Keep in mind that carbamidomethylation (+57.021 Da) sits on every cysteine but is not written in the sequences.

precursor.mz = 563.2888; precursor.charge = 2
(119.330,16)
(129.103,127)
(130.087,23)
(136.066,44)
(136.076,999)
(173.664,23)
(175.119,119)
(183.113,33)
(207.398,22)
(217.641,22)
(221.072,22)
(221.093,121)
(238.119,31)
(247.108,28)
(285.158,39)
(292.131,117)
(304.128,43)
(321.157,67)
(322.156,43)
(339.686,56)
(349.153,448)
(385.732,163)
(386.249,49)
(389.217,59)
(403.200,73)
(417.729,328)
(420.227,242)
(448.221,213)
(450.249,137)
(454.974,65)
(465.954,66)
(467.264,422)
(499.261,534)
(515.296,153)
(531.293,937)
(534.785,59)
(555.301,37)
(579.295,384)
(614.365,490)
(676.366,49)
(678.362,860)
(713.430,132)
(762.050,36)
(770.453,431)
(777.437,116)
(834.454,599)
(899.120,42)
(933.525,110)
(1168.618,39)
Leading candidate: GAYGVVEKM[Oxidation]R [secure]
PTMs: oxidation on M9 | Elemental formula: C48H80N14O15S | Matched intensity: 90% | Bonds covered: 9 of 9 | Organism: Homo sapiens
Fragment matches: 136.076 imm. Y | 175.119 y1+ | 221.093 int. YG | 292.131 b3+ | 321.157 a4+ | 322.156 y2+ | 339.686 y5++ | 349.153 b4+ | 385.732 y7-CH4SO++ | 389.217 y6++ | 417.729 y7++ | 420.227 a5+ | 448.221 b5+ | 450.249 y3+ | 467.264 y8-CH4SO++ | 499.261 y8++ | 515.296 y4-CH4SO+ | 531.293 precursor-CH4SO++ | 534.785 y9++ | 579.295 y4+ | 614.365 y5-CH4SO+ | 678.362 y5+ | 713.430 y6-CH4SO+ | 770.453 y7-CH4SO+ | 777.437 y6+ | 834.454 y7+ | 933.525 y8-CH4SO+

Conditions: Taxon: Homo sapiens. For digestion, trypsin was used. Acquired with HCD fragmentation.